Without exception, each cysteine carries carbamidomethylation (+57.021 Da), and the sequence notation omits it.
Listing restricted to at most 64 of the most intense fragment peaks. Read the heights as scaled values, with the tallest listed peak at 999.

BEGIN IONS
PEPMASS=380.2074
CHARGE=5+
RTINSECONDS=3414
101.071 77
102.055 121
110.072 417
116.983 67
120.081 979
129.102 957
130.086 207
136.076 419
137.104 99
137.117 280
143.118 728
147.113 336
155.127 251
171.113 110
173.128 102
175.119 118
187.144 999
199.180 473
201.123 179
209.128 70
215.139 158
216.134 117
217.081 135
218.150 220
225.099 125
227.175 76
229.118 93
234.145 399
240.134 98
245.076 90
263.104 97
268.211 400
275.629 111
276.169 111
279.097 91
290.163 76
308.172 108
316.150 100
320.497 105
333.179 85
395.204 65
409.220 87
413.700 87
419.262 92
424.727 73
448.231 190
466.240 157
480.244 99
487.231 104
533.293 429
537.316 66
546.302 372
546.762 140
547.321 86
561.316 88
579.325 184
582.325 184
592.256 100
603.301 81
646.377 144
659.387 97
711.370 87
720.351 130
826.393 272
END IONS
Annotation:
m/z 147.113: y1
m/z 234.145: y2
m/z 592.256: y5
m/z 720.351: y6
m/z 424.727: y7^2
m/z 546.762: y9^2
m/z 603.301: y10^2
m/z 171.113: b2
m/z 579.325: b6
m/z 290.163: b6^2
m/z 129.102: y1-H2O
m/z 130.086: y1-NH3
m/z 216.134: y2-H2O
m/z 480.244: y8-H2O^2
m/z 561.316: b6-H2O
m/z 143.118: a2
m/z 308.172: int. GIH
m/z 395.204: int. GIHS
m/z 409.220: int. IHSA
m/z 101.071: immonium Q
m/z 102.055: immonium E
m/z 110.072: immonium H
Possible identities:
- LGIHSALLDEKKDQDSK (99%)
Modifications: none
Molecular formula: C81H137N23O29
Monoisotopic mass: 1895.9953 Da
Share of listed intensity explained: 36%
Source protein: Glutaredoxin-related protein 5, mitochondrial (GLRX5, Q86SX6)
Protein positions: 141-157
Observed mass: 1896.001 Da
Residues whose order the peaks leave open: L1-G2, I3-A6, D9-E10, D13-D15

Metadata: Sample species: Homo sapiens. Protease used: trypsin. Note that fragmentation was by HCD.